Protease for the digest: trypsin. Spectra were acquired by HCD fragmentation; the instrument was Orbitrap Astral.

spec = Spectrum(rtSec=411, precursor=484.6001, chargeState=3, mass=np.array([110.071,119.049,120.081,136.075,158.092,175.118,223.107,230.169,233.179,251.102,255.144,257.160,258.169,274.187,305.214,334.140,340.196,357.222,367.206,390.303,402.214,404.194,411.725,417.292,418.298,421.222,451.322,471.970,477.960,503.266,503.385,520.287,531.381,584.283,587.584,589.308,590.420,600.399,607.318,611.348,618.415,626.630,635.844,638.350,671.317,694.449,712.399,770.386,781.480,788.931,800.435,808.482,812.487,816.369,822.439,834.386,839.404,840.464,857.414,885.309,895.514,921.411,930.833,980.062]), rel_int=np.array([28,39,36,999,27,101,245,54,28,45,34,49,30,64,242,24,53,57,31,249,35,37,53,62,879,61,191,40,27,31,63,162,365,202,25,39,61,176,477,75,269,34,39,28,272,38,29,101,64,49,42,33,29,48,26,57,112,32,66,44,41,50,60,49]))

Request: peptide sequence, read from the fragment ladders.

Neutral precursor mass: 1450.778 Da, from m/z 484.6001 at charge 3+.

y ions read from the C-terminal end; the starting point is water plus a proton (19.018):
y1 175.118: +156.100 = R
y2 274.187: +99.069 = V
y3 421.222: +147.035 = M(+15.99)
y4 584.283: +163.061 = Y
y5 671.317: +87.034 = S
y6 834.386: +163.069 = Y
y7 921.411: +87.025 = S
Remainder from the last y ion to MH+: 530.37 = a mass that would fit L/I + L/I, after taking off the terminal +304.21

b ladder from the N-terminus, baseline proton = 1.007:
b1 418.298: +417.291 = L/I with the terminal +304.21
b2 531.381: +113.083 = L/I
b3 618.415: +87.034 = S
b4 781.480: +163.065 = Y

Record: peptide (+304.21)-LISYSYM(+15.99)VR, matched; mass 1450.781 Da, calculated. Telling L from I takes more than these masses.

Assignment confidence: very strong, 99%
Annotation: y1 +R (175.118), y2 +V (274.187), y3 +M(+15.99) (421.222), y4 +Y (584.283), y5 +S (671.317), y6 +Y (834.386), y7 +S (921.411), b1 +(+304.21)-L (418.298), b2 +I (531.381), b3 +S (618.415), b4 +Y (781.480), y1-NH3 (158.092), y2-NH3 (257.160), y3-CH4SO (357.222), y3-NH3 (404.194), y4-CH4SO (520.287), y5-CH4SO (607.318), y6-CH4SO (770.386), y6-H2O (816.369), y7-CH4SO (857.414), b3-H2O (600.399), a1 (390.303), a2 (503.385), a3 (590.420), int SY-CO (223.107), int SY (251.102), immonium Y (136.075), intact tag (305.214)
Likely co-fragmented peptide: (+304.21)-IIYGGSVTGATC(+57.02)K(+304.21) (4+), giving y1 (451.322), y2 (611.348), b3 (694.449), y3 (712.399), b5 (808.482), b6 (895.514)